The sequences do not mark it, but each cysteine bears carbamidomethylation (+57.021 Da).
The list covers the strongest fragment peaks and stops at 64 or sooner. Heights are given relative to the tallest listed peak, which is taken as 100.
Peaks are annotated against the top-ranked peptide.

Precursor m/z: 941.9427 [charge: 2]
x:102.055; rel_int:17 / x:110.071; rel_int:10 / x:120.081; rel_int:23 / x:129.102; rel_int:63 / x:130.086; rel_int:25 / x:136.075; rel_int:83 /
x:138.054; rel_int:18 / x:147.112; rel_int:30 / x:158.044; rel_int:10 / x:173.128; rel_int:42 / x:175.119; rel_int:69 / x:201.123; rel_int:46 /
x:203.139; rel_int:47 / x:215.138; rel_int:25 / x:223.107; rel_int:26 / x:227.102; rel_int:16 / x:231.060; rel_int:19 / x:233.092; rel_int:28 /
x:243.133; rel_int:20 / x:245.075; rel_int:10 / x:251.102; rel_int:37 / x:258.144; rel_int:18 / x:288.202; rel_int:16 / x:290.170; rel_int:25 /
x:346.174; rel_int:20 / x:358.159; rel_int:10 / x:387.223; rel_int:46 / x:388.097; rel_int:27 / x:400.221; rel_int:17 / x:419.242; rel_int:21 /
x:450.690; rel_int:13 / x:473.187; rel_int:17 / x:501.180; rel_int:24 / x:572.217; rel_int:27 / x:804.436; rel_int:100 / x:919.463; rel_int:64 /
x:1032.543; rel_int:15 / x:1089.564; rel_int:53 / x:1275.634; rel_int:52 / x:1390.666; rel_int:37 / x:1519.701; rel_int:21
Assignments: 804.436 y7+, 136.075 imm. Y, 175.119 y1+, 919.463 y8+, 1089.564 y10+, 1275.634 y12+, 201.123 int. SL, 173.128 int. SL-CO, 251.102 b2+, 1390.666 y13+, 233.092 b2-H2O+, 223.107 a2+, 215.138 int. LE-CO, 1519.701 y14+, 419.242 y3+, 243.133 int. LE, 346.174 b3-H2O+, 102.055 imm. E, 288.202 y2+, 1032.543 y9+, 245.075 int. ED, 358.159 int. LED
Top hit: YSLEDGEGIDGQSLMIR
Reliability: 0.99
Modifications: none | Formula: C79H127N21O30S | Theoretical neutral mass: 1881.8778 Da | From protein: IQ motif containing GTPase activating protein 2 (IQGAP2, F6V6L8) | Position in protein: 1285-1301 | Residues whose order the peaks leave open: Y1-S2, G6-E7, G11-L14

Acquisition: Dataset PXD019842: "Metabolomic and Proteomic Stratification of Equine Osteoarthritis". The sample was taken from Equus caballus. Sample conditions: material: synovial fluid; extract: ProteoMiner depleted. Proteolysis: trypsin. Recorded on Q Exactive.